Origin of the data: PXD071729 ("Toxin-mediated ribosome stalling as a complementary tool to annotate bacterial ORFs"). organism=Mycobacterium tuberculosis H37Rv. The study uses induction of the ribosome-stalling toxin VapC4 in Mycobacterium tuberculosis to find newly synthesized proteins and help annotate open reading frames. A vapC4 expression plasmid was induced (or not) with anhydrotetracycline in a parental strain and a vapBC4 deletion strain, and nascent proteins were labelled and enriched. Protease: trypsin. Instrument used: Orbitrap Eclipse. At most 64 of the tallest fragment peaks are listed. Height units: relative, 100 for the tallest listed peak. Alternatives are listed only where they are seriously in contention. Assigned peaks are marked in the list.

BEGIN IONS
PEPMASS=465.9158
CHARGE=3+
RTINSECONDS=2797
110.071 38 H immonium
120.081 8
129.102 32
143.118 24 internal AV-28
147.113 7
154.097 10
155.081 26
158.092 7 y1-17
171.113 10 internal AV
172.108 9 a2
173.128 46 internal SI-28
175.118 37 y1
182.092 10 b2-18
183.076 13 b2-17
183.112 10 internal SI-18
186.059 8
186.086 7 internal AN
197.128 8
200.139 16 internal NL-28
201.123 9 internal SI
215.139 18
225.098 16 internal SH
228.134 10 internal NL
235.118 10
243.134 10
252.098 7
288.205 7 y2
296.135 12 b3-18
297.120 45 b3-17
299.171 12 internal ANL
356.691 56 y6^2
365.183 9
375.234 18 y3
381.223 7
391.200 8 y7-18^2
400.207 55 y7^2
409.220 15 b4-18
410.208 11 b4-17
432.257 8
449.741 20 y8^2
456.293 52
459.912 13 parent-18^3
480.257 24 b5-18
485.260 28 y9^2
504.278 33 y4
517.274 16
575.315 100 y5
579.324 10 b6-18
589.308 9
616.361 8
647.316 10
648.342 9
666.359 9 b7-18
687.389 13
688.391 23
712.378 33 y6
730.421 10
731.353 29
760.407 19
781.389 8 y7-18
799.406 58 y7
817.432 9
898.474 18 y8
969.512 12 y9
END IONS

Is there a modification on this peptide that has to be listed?
Negative.

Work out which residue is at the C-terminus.
Arginine, symbol R.

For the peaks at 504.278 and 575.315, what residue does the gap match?
gap=71.037; residue=alanine (A); residue mass=71.037

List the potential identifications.
  QANLAVSHAESIR, secure

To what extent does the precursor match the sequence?
Calculated m/z: 465.9162; error: -0.8 ppm.

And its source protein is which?
Long-chain-fatty-acid--CoA ligase FadD15 (fadD15, O53521), residues 546 to 558.

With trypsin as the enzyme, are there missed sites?
Count: 0.

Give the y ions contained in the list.
y1, y2, y3, y4, y5, y6, y7, y8 and y9.